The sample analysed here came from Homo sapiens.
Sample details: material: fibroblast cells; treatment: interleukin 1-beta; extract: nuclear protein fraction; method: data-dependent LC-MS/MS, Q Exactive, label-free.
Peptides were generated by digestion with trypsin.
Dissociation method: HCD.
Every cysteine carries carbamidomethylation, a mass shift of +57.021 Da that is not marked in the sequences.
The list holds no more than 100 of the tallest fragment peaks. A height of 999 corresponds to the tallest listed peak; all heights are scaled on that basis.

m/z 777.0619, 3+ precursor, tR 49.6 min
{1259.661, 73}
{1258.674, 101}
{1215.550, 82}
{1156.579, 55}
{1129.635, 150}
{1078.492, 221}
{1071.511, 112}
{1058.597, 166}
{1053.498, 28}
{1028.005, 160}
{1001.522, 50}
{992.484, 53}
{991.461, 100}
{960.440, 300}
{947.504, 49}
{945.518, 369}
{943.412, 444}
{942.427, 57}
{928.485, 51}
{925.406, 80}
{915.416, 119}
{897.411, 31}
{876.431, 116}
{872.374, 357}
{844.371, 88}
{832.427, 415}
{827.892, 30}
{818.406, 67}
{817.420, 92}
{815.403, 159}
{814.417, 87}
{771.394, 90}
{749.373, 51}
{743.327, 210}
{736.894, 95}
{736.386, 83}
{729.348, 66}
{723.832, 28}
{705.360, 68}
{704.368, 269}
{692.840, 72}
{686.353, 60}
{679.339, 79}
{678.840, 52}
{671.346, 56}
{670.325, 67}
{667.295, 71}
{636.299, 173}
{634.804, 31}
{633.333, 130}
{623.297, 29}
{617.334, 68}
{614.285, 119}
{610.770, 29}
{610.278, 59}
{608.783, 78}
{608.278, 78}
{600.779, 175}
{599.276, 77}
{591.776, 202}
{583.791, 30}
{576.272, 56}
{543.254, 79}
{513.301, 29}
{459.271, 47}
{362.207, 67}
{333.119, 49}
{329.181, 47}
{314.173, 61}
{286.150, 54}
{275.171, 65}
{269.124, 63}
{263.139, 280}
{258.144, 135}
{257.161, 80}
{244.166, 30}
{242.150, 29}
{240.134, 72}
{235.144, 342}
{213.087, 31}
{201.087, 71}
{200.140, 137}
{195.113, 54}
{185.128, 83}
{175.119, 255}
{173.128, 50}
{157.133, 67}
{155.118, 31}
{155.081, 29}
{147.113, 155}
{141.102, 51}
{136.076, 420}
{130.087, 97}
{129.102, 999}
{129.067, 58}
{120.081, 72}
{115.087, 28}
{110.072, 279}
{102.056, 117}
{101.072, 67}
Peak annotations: 101.072 imm Q, 102.056 a1, 129.102 y1-H2O, 130.087 y1-NH3, 147.113 y1, 157.133 internal AL-CO, 185.128 internal AL, 200.140 internal AK, 201.087 internal EA, 242.150 internal LQ, 257.161 y2-H2O, 258.144 y2-NH3, 269.124 b2-NH3, 275.171 y2, 286.150 b2, 314.173 internal EAL, 329.181 internal EAK, 543.254 b4, 591.776 b10-H2O++, 600.779 b10++, 614.285 b5, 633.333 y5, 636.299 b11++, 686.353 y6-H2O, 692.840 b12++, 704.368 y6, 743.327 b6, 749.373 b13++, 771.394 precursor-NH3+++, 814.417 y7-H2O, 815.403 y7-NH3, 832.427 y7, 872.374 b7, 915.416 a8, 925.406 b8-H2O, 928.485 y8-NH3, 943.412 b8, 945.518 y8, 1028.005 b18++, 1053.498 b9-H2O, 1058.597 y9, 1071.511 b9, 1129.635 y10, 1258.674 y11
Top candidate: ERQEAEEAKEALLQASRDQK (confidence 0.99)
Modified residues: none
Formula: C95H161N31O37
Theoretical neutral mass: 2328.1670 Da